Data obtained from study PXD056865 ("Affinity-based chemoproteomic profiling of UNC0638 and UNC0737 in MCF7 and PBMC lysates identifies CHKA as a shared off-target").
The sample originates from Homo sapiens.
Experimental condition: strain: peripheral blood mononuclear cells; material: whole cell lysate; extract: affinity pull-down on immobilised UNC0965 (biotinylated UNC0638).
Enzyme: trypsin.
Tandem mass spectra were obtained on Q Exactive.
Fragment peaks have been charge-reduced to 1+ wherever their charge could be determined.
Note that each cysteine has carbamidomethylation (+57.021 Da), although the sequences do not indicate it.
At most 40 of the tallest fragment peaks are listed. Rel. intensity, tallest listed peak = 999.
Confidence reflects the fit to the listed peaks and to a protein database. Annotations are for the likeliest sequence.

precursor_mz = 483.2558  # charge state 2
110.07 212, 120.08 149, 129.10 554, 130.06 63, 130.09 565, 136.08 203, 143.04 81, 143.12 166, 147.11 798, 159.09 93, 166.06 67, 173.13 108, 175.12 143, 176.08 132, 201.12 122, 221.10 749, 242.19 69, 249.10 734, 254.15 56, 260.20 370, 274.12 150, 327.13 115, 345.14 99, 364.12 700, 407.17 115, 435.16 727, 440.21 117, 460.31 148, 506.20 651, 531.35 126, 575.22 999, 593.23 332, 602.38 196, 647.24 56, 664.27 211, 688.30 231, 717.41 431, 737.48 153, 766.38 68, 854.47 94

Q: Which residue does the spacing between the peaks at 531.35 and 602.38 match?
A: The distance between the peaks is 71.03, which fits the residue mass of alanine (A), 71.04.

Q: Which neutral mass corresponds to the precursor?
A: In daltons, 964.497, from (m/z − 1.00728) × 2.

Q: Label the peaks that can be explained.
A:
147.11  y1
260.20  y2
460.31  y4
531.35  y5
602.38  y6
717.41  y7
854.47  y8
249.10  b2
364.12  b3
435.16  b4
506.20  b5
593.23  b6
129.10  y1-18
130.09  y1-17
242.19  y2-18
575.22  b6-18
688.30  b7-18
221.10  a2
407.17  a4
173.13  internal SL-28
201.12  internal SL
345.14  internal DAAS
110.07  imm(H)

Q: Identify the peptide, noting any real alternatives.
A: (pyro)-QHDAASLLK
Posterior probability: 0.99
Not ruled out: none

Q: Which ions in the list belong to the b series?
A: b2, b3, b4, b5 and b6.

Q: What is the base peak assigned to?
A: For m/z 575.22, the assignment is b6-18: the first 6 residues (QHDAAS), charge 1+ after loss of water.